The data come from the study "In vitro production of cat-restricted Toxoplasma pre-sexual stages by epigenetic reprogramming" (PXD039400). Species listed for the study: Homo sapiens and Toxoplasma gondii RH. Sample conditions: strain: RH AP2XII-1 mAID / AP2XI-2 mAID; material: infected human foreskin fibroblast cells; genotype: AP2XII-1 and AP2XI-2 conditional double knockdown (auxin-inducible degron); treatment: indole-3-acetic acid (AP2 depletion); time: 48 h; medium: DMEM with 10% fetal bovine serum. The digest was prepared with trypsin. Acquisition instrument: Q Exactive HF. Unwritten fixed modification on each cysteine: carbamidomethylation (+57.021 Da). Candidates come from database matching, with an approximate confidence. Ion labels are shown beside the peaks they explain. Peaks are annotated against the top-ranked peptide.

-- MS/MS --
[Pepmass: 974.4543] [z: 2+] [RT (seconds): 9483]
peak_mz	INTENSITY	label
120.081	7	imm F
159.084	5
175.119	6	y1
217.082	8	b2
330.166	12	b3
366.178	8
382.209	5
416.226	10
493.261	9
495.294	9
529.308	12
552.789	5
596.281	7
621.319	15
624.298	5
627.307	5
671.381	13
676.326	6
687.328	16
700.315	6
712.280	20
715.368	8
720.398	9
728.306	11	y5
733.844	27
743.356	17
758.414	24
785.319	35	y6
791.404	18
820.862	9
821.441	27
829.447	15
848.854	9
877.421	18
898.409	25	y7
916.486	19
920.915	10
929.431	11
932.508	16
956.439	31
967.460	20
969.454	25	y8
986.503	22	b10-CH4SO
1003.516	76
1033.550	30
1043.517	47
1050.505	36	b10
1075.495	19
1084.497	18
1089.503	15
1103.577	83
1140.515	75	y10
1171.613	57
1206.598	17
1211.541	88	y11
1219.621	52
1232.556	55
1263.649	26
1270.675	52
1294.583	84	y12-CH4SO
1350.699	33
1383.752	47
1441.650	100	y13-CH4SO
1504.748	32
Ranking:
- SELIFM[Oxidation]AGNALGYCTER | 0.99
PTMs: oxidation on M6
Molecular formula: C83H130N22O28S2
Monoisotopic mass: 1946.8866 Da
Precursor mass error: +3.8 ppm
Share of listed intensity explained: 33%
Cleavages seen: 9 of 16
Protein: Microprotein domain-containing protein (BN1205_039950, A0A0F7URN7)
Protein positions: 112-128
Observed mass: 1946.894 Da